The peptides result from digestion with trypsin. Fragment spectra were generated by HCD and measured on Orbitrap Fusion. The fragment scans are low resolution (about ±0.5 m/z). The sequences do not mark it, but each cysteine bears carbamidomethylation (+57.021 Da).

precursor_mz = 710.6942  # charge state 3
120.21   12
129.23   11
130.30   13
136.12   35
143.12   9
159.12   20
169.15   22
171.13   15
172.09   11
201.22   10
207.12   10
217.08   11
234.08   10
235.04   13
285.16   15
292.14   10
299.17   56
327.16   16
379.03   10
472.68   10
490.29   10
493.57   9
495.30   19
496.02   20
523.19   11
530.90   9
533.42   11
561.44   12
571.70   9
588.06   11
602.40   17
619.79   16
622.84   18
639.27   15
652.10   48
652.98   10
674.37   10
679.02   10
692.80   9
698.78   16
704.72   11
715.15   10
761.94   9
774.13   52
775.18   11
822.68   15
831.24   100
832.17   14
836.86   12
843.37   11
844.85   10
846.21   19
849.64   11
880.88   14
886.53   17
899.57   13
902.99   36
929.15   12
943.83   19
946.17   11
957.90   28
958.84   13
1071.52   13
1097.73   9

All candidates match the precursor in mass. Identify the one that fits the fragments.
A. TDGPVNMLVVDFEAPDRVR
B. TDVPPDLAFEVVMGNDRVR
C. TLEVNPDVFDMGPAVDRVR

TDGPVNMLVVDFEAPDRVR, labeled A. How many b and y ions match? 10 for A, 6 for B and 4 for C.

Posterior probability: 99%
Interpreted peaks: y8++ = 495.30, y10++ = 602.40, y11++ = 652.10, y13++ = 774.13, y14++ = 831.24, b2 = 217.08, b7 = 715.15, y16++ or b17++ = 929.15, precursor-H2O+++ = 704.72, F immonium = 120.21